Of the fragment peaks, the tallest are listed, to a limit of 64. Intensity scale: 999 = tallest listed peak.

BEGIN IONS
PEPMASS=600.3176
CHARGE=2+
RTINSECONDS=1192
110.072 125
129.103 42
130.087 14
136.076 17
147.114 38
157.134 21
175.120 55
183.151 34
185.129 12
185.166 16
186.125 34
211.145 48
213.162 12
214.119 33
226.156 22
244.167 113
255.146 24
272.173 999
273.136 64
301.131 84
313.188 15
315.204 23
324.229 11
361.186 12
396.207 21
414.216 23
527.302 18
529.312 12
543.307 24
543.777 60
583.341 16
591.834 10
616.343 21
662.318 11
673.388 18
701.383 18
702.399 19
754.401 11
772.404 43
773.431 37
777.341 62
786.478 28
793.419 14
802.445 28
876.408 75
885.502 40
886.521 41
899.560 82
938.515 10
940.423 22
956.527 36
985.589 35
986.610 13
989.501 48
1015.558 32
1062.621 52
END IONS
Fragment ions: 175.120 (y1); 361.186 (y3); 662.318 (y6); 777.341 (y7); 876.408 (y8); 989.501 (y9); 543.777 (y10++); 211.145 (b2); 324.229 (b3); 183.151 (a2)
Top candidate: LPLVDATEGER
Reliability: 90%
Formula: C51H86N14O19 | Theoretical neutral mass: 1198.6194 Da | Precursor error: +1.1 ppm | Matched intensity: 15% | Protein: 4-hydroxy-tetrahydrodipicolinate synthase (dapA, A0A8S0X6H2) | Protein positions: 272-282 | Taxon: Acididesulfobacillus acetoxydans | Observed mass: 1198.621 Da | Stretches of unproven order: A6-E8, G9-E10
Another precursor seems to contribute: AIGGVSVSGPSIR (2+), giving 185.129 (b2); 529.312 (y5); 616.343 (y6); 802.445 (y8); 1015.558 (y11)

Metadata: organism=Acididesulfobacillus acetoxydans. Experimental condition: strain: DSM 29876; material: cells; medium: anoxic basal medium with glycerol and yeast extract; time: mid-exponential phase; treatment: nitrate as electron acceptor (20 mM nitrate). Peptides were generated by digestion with trypsin. The peptide ions were fragmented by HCD; the mass spectrometer was Orbitrap Exploris 480.